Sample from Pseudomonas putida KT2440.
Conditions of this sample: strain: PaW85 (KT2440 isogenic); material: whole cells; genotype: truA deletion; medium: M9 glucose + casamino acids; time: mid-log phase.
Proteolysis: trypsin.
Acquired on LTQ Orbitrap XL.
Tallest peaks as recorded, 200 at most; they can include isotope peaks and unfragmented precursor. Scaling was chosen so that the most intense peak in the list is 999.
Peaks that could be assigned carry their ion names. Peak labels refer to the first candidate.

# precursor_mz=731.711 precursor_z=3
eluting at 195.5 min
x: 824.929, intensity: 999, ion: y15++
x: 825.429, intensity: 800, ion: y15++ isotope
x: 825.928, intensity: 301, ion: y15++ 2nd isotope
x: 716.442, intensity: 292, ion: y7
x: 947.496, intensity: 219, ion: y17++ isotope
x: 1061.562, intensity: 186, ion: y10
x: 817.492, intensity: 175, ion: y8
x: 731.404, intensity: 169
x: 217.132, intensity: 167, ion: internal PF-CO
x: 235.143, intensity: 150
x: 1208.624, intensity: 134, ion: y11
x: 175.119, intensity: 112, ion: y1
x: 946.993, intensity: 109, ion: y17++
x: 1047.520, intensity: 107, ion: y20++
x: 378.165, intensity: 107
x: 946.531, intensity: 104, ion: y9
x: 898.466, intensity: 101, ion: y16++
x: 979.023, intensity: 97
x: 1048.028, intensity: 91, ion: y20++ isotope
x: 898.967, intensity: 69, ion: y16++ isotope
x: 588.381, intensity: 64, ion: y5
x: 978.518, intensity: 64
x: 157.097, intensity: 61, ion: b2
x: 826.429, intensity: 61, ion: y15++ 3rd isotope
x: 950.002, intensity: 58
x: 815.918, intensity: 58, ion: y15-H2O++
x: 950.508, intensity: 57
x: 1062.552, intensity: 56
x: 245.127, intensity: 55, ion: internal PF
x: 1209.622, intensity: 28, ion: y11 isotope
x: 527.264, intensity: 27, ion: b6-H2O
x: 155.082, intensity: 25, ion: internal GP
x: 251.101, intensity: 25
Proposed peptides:
- VGSGPFPTELFDETGATLAKR [0.99]
Elemental formula: C98H153N25O32; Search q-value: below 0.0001; Protein's organism: Pseudomonas putida; Observed mass: 2192.111 Da